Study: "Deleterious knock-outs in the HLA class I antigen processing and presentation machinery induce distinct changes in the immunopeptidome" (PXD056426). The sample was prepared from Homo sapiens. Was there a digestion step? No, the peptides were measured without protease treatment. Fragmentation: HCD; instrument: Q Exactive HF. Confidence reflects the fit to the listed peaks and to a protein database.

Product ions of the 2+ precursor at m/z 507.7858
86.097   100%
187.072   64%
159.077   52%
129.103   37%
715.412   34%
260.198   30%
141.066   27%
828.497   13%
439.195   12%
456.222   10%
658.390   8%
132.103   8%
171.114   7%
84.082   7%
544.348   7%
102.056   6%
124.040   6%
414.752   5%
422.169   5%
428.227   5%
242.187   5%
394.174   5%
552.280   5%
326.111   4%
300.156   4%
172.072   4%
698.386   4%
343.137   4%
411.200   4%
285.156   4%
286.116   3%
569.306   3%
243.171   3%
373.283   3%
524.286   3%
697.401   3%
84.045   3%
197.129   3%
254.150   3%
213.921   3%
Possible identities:
* GELGNGNIKL (prob. 99%)
Theoretical neutral mass: 1013.5506 Da; Precursor mass error: +6.4 ppm; From protein: Proliferating cell nuclear antigen (PCNA, P12004); Taxon: Homo sapiens; Observed mass: 1013.557 Da; Order not shown by the fragments: G1-E2, G6-N7
Assignments: 132.103 -> y1, 260.198 -> y2, 373.283 -> y3, 544.348 -> y5, 658.390 -> y6, 715.412 -> y7, 828.497 -> y8, 414.752 -> y8 2+, 187.072 -> b2, 300.156 -> b3, 242.187 -> y2-H2O, 243.171 -> y2-NH3, 698.386 -> y7-NH3, 159.077 -> a2, 171.114 -> internal LG, 172.072 -> internal GN, 285.156 -> internal LGN, 286.116 -> internal NGN, 343.137 -> internal GNGN, 84.045 -> imm(E-H2O), 84.082 -> imm(K-NH3), 86.097 -> imm(L/I), 102.056 -> imm(E)